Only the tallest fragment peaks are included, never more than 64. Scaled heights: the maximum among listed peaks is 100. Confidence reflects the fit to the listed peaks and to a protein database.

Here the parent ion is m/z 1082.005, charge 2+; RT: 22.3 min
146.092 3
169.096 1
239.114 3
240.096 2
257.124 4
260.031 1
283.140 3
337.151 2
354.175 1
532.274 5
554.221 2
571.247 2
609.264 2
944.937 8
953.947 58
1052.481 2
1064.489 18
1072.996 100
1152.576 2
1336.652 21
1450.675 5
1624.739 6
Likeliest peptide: QQPANSSNPSSETFRPSGSGK, probability 0.90
Modifications: none
Calculated monoisotopic mass: 2161.9988 Da
Matched intensity: 90%
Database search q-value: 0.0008
Residues whose order the peaks leave open: A4-N5, P9-S10, S11-R15, P16-K21
Ion assignments: y6 532.274 | y11 1152.576 | y13 1336.652 | y14 1450.675 | y16 1624.739 | y19++ 953.947 | b2 257.124 | b3 354.175 | y19-H2O++ 944.937 | b2-H2O 239.114 | b2-NH3 240.096 | b3-NH3 337.151 | b6-NH3 609.264 | precursor-H2O++ 1072.996 | int. PA 169.096 | int. PAN 283.140 | int. PANSSN 571.247

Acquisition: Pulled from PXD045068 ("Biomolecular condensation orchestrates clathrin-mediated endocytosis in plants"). Sample source (organism): Arabidopsis thaliana. Sample details: strain: PSB-D; material: cell suspension culture. Digested with trypsin. The instrument was Q Exactive.